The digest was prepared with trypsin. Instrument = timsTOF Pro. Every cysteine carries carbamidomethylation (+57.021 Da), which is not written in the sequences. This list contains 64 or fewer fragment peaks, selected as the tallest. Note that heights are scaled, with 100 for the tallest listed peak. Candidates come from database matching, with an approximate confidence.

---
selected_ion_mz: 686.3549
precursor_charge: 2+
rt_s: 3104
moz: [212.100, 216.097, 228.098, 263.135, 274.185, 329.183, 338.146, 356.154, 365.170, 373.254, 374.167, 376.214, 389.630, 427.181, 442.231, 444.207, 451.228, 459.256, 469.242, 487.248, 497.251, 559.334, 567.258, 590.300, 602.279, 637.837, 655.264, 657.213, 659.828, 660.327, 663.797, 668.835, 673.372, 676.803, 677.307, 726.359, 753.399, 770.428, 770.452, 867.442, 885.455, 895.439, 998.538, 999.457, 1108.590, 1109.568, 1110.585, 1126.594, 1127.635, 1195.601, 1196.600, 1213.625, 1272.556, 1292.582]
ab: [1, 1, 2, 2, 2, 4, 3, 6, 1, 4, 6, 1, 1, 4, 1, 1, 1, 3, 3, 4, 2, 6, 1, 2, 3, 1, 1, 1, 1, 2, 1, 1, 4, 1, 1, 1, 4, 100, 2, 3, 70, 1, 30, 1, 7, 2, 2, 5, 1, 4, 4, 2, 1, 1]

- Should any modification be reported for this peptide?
  No, none to report.

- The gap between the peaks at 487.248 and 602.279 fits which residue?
  A gap of 115.031 fits aspartate (D), residue mass 115.027.

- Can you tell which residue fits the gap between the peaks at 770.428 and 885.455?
  The match is aspartate (D): gap 115.027, residue mass 115.027.

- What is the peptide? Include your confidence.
  GTSQIDPNWVVR (high)

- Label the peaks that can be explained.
  216.097 [internal-SQ] | 228.098 [b3-H2O] | 274.185 [y2] | 329.183 [internal-SQI] | 356.154 [b4-H2O] | 373.254 [y3] | 374.167 [b4] | 444.207 [internal-SQID] | 459.256 [a5] | 469.242 [b5-H2O] | 487.248 [b5] | 497.251 [internal-PNWV] | 559.334 [y4] | 602.279 [b6] | 673.372 [y5] | 753.399 [y6-NH3] | 770.428 [y6] | 867.442 [y7-H2O] | 885.455 [y7] | 998.538 [y8] | 999.457 [b9] | 1108.590 [y9-H2O] | 1109.568 [y9-NH3] | 1126.594 [y9] | 1196.600 [y10-NH3] | 1213.625 [y10]